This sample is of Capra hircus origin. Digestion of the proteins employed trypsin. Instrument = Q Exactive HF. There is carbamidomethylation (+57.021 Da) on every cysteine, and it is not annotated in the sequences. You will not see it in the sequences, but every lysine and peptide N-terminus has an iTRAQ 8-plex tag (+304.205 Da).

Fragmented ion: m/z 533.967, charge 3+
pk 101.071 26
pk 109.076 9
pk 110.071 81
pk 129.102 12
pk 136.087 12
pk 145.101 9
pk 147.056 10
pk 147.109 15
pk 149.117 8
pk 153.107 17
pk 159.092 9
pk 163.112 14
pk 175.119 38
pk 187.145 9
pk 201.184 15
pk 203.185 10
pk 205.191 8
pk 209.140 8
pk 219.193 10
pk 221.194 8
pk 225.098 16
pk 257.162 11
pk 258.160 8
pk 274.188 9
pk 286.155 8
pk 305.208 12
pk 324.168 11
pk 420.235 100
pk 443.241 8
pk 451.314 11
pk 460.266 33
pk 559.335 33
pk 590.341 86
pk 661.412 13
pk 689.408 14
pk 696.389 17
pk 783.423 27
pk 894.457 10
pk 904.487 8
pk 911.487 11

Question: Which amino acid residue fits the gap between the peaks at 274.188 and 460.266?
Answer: With a residue mass of 186.079, tryptophan (W) matches the gap of 186.078.

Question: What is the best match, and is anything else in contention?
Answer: DIGVQSHVWVR (very high)

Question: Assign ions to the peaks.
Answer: 175.119 [y1], 274.188 [y2], 460.266 [y3], 559.335 [y4], 696.389 [y5], 783.423 [y6], 911.487 [y7], 420.235 [b1], 590.341 [b3], 689.408 [b4], 904.487 [b6], 257.162 [y2-17], 443.241 [y3-17], 894.457 [y7-17], 661.412 [a4], 225.098 [internal-SH], 258.160 [internal-VW-28], 286.155 [internal-VW], 101.071 [immonium Q], 110.071 [immonium H], 159.092 [immonium W]

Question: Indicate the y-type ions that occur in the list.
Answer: y1, y2, y3, y4, y5, y6 and y7.

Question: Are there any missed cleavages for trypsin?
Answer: Count: 0.

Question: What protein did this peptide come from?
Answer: Diacylglycerol kinase (DGKA, A0A8C2N706), residues 375 to 385.

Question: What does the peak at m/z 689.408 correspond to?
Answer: The peak at m/z 689.408 belongs to b4, i.e. the first 4 residues (DIGV), charge 1+.